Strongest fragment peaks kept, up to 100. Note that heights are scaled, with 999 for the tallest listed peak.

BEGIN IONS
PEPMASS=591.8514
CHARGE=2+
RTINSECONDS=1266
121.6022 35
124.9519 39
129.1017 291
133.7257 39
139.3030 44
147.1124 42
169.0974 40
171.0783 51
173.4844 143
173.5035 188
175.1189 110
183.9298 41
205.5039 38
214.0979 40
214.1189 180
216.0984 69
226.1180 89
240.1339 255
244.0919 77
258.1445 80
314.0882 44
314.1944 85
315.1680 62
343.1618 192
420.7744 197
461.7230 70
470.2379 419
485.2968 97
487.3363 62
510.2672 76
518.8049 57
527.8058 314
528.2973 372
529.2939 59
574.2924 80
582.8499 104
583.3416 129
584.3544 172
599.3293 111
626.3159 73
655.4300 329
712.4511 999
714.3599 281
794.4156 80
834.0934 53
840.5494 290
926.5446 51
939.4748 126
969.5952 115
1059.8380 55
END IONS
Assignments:
y1-H2O	129.1017
y1	147.1124
int. PA	169.0974
b3	214.1189
int. GPA	226.1180
int. PAA	240.1339
int. EK	258.1445
a4	315.1680
b4	343.1618
y8^2	420.7744
y9^2	485.2968
y4	487.3363
b6-H2O	510.2672
b11^2	518.8049
precursor-H2O^2	582.8499
precursor-NH3^2	583.3416
y6	655.4300
y7	712.4511
y8	840.5494
y9	969.5952
Suggested sequence: GGVEKGPAALRK
P(correct): 0.99
Mods: none; Molecular formula: C51H91N17O15; Calculated monoisotopic mass: 1181.6881 Da; Precursor error: +0.2 ppm; Share of listed intensity explained: 52%; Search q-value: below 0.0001; Organism: Mus musculus; Residues the ladder does not order: G1-V3, P7-A8, A9-R11

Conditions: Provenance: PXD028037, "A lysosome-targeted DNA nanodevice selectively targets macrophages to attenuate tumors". The sample derives from Mus musculus. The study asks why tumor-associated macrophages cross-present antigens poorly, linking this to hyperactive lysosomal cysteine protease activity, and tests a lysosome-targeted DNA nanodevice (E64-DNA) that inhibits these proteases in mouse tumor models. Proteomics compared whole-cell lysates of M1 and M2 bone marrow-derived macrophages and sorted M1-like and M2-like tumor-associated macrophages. Peptides were generated by digestion with trypsin. Instrument = Orbitrap Fusion Lumos; fragmentation = HCD.